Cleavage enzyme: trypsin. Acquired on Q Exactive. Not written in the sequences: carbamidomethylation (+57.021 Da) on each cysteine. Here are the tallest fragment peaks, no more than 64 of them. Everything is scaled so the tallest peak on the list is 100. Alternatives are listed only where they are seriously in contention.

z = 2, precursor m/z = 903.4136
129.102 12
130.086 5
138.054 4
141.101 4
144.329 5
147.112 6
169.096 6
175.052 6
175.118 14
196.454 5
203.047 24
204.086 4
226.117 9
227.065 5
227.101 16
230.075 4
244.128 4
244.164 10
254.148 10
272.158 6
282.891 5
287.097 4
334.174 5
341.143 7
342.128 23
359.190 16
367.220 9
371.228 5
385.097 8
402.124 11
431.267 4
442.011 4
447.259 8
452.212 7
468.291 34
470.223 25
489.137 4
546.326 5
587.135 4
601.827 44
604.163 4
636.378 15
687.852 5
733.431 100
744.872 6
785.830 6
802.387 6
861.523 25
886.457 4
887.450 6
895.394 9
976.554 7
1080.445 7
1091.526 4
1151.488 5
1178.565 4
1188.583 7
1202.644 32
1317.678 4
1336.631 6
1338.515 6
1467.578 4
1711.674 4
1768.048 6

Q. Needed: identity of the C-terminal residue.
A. R (arginine).

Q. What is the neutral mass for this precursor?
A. A neutral mass of 1804.813 Da follows from (m/z − 1.00728) × 2.

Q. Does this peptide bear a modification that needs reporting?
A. Yes, the peptide has acetylation on the N-terminus.

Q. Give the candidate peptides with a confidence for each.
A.
#1 [+42.0106]-CDNGDPEDKPPAPPVR [very high, 99%]

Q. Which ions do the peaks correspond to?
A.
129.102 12 none
130.086 5 none
138.054 4 none
141.101 4 internal PA-CO
144.329 5 none
147.112 6 none
169.096 6 internal PA
175.052 6 a1
175.118 14 y1
196.454 5 none
203.047 24 b1
204.086 4 none
226.117 9 none
227.065 5 none
227.101 16 internal PE
230.075 4 internal DN
244.128 4 internal DK
244.164 10 none
254.148 10 none
272.158 6 none
282.891 5 none
287.097 4 internal DNG
334.174 5 none
341.143 7 none
342.128 23 internal DPE
359.190 16 none
367.220 9 none
371.228 5 none
385.097 8 none
402.124 11 internal DNGD
431.267 4 y8²⁺
442.011 4 none
447.259 8 none
452.212 7 none
468.291 34 y4
470.223 25 internal PEDK
489.137 4 b4
546.326 5 none
587.135 4 b5-NH3
601.827 44 y11²⁺
604.163 4 b5
636.378 15 y6
687.852 5 y13²⁺
733.431 100 y7
744.872 6 y14²⁺
785.830 6 none
802.387 6 y15²⁺
861.523 25 y8
886.457 4 none
887.450 6 none
895.394 9 none
976.554 7 y9
1080.445 7 none
1091.526 4 none
1151.488 5 none
1178.565 4 none
1188.583 7 none
1202.644 32 y11
1317.678 4 y12
1336.631 6 none
1338.515 6 b12
1467.578 4 none
1711.674 4 none
1768.048 6 none